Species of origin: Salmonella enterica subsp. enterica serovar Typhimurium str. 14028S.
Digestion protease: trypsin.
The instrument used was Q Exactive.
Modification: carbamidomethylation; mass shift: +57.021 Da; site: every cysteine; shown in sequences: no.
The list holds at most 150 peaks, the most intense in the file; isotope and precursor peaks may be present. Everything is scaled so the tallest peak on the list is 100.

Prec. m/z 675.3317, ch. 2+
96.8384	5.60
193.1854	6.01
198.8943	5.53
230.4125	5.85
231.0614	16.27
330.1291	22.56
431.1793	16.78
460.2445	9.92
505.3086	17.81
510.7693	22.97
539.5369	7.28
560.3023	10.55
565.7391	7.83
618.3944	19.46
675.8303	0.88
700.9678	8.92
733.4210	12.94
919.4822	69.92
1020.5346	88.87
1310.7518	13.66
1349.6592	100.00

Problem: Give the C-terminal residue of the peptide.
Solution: Lysine, i.e. K.

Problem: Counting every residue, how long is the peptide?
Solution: 12 residues long.

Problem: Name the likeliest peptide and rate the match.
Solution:
- DDVTGEDLTTRK	99%

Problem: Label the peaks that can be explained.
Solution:
b(2) 231.0614
b(3) 330.1291
b(4) 431.1793
y(8)^2+ 460.2445
y(4) 505.3086
y(9)^2+ 510.7693
y(10)^2+ 560.3023
y(5) 618.3944
y(6) 733.4210
y(8) 919.4822
y(9) 1020.5346
prec 1349.6592

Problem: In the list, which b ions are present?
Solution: b2, b3 and b4.

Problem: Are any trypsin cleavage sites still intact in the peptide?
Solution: Yes, 1: after R11.

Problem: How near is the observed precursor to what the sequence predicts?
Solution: The m/z calculates to 675.3308, so the error is +1.3 ppm.